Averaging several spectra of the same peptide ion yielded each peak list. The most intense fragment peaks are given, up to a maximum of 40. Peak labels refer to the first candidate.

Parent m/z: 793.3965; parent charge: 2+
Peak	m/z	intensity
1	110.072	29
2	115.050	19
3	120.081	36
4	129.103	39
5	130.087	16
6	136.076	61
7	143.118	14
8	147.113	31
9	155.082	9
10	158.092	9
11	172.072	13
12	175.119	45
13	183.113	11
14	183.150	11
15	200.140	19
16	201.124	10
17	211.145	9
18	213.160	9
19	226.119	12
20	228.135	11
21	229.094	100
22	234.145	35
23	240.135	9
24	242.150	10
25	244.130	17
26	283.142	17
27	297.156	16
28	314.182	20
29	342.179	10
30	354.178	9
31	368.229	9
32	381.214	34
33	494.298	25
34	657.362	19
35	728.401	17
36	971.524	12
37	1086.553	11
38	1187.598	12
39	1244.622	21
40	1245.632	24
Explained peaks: 115.050 = b2 | 120.081 = imm(F) | 129.103 = y1-H2O | 130.087 = y1-NH3 | 136.076 = imm(Y) | 147.113 = y1 | 172.072 = int(GN) | 200.140 = int(NL-CO) | 226.119 = int(GSV-H2O) | 228.135 = int(NL) | 229.094 = b3 | 234.145 = y2 | 244.130 = int(GSV) | 314.182 = a4 | 342.179 = b4 | 381.214 = y3 | 494.298 = y4 | 657.362 = y5 | 728.401 = y6 | 971.524 = y9 | 1086.553 = y10 | 1187.598 = y11 | 1244.622 = y12 | 1245.632 = y12 iso1
Call: GGNLGTDGSVAYLFSK, 99%
Share of listed intensity explained: 73% | Backbone bonds with an ion: 12 of 15 | Organism: Escherichia coli

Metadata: Organism of origin: Escherichia coli. Fragmentation was carried out by HCD.